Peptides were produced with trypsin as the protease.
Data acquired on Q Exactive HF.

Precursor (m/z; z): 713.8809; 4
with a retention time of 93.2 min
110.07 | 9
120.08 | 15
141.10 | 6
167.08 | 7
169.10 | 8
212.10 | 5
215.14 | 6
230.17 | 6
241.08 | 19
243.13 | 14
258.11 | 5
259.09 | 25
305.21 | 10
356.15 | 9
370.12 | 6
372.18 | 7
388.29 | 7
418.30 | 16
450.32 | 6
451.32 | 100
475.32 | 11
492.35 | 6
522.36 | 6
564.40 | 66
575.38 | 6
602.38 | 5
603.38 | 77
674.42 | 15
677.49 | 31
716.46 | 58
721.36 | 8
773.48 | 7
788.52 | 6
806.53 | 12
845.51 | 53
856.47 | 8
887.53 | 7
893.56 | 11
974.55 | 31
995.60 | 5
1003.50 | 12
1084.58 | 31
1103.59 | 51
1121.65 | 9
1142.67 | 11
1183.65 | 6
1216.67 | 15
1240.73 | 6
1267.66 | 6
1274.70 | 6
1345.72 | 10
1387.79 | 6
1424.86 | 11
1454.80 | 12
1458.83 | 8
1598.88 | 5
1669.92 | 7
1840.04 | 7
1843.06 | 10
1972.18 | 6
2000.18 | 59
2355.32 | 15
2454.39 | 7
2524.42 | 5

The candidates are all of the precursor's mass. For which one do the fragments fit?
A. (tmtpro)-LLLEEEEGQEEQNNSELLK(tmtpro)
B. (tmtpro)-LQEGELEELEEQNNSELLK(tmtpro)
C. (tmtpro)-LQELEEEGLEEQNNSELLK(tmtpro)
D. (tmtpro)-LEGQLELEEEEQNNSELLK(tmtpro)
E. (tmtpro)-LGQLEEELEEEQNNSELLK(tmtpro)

(E)
Matched b and y ion counts: 8 for A, 10 for B, 8 for C, 11 for D and 15 for E.

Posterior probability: 99%
Fragment assignments:
mz,ion
451.32,y1
603.38,b3
564.40,y2
716.46,b4
845.51,b5
1103.59,b7
974.55,b6
677.49,y3
259.09,internal EE
241.08,internal EE-H2O
418.30,b1
1216.67,b8
243.13,internal LE
806.53,y4
475.32,b2
893.56,y5
1345.72,b9
305.21,cleaved tag
1121.65,y7
372.18,internal LEE
788.52,y4-H2O
215.14,internal LE-CO
575.38,a3
258.11,internal EQ